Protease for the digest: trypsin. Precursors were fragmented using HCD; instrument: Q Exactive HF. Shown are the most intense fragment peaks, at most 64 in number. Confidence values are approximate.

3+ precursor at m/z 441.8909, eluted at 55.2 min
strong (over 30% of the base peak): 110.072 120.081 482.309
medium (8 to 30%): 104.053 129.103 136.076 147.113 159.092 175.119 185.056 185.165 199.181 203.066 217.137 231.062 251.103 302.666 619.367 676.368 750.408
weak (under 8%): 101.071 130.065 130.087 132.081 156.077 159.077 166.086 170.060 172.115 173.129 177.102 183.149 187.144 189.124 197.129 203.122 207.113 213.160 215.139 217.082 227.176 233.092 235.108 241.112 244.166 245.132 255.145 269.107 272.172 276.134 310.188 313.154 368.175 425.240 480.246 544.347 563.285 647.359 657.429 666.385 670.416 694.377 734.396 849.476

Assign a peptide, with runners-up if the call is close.
* DDMIVMHPLPR: almost certain

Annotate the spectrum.
175.119 (y1) | 272.172 (y2) | 482.309 (y4) | 619.367 (y5) | 310.188 (y5²⁺) | 750.408 (y6) | 849.476 (y7) | 425.240 (y7²⁺) | 231.062 (b2) | 255.145 (y2-NH3) | 203.066 (a2) | 368.175 (internal VMH) | 104.053 (immonium M) | 110.072 (immonium H)

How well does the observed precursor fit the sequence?
By calculation the m/z is 441.8898, which means an error of +2.5 ppm.

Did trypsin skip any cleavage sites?
None were missed.

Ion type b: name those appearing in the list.
b2.